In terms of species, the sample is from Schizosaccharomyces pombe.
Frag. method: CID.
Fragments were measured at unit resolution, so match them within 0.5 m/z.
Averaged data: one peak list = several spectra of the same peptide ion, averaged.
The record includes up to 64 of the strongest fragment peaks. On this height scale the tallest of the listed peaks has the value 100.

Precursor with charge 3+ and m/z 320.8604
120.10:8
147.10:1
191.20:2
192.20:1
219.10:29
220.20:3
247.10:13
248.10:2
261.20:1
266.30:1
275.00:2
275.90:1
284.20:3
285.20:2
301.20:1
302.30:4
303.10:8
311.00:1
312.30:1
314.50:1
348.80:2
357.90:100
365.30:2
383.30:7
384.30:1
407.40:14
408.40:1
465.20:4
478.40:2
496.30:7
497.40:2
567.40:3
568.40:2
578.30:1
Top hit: FVFAIVHK
Confidence: 99%
Other contenders: none
Modifications: none
Explained intensity: 77%
Residues the ladder does not order: V6-K8
Peaks accounted for: 219.10 -> a2 | 247.10 -> b2 | 357.90 -> y6^2 | 383.30 -> y3 | 384.30 -> y3+i | 407.40 -> y7^2 | 465.20 -> b4 | 496.30 -> y4 | 497.40 -> y4+i | 567.40 -> y5